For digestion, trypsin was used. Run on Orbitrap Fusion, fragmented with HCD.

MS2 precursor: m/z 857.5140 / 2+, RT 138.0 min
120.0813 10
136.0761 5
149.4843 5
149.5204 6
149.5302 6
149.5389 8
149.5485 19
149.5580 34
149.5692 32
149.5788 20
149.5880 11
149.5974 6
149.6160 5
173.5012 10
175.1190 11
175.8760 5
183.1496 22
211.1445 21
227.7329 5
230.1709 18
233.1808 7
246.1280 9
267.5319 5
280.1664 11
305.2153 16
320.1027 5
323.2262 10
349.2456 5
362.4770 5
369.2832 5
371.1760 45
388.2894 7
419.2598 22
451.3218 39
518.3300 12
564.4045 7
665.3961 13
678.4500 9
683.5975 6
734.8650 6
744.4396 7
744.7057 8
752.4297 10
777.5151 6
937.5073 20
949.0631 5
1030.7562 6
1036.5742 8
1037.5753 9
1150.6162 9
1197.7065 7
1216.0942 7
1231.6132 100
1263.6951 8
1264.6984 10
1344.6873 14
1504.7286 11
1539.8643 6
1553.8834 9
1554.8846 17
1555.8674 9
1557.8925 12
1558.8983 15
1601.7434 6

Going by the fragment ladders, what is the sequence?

Taking the precursor at m/z 857.5140 with its charge of 2+, we get a neutral mass of 1713.013 Da.

The y ions, taken from the C-terminus, build up from water plus a proton (19.018):
y1 451.3218: +432.3040 = K(+304.21)
y2 564.4045: +113.0827 = L/I
y3 678.4500: +114.0455 = N
y4 777.5151: +99.0651 = V
Gap from the last y ion to MH+: 936.51 = a stretch of undetermined residues

The b ladder begins at 1.007 (a proton) and is read from the N-terminus:
b1 419.2598: +418.2525 = N with the terminal +304.21
b2 518.3300: +99.0702 = V
b3 665.3961: +147.0661 = F
b4 752.4297: +87.0336 = S
b6 937.5073: +185.0776 = a gap that fits A + N, or G + Q (order open)
b7 1036.5742: +99.0669 = V
b8 1150.6162: +114.0420 = N
b9 1263.6951: +113.0789 = L/I
How far from the last b ion to MH+ minus water? 432.32 = K(+304.21)

These steps get as far as (+304.21)-NVFS(185.0776 Da)VNLK(+304.21), leaving the gaps open. Mass does not tell L from I, so L stands for either.

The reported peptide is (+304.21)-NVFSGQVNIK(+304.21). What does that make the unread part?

185.0776 Da is GQ, whose residues add up to 185.080.
Total: 1713.007 Da calculated, 1713.013 Da from the precursor.

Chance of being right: 0.99
Fragment matches:
| m/z | ion |
|---|---|
| 120.0813 | imm(F) |
| 305.2153 | cleaved tag |
| 419.2598 | b1 |
| 451.3218 | y1 |
| 518.3300 | b2 |
| 564.4045 | y2 |
| 665.3961 | b3 |
| 678.4500 | y3 |
| 752.4297 | b4 |
| 777.5151 | y4 |
| 937.5073 | b6 |
| 1036.5742 | b7 |
| 1037.5753 | b7+i |
| 1150.6162 | b8 |
| 1263.6951 | b9 |
| 1264.6984 | b9+i |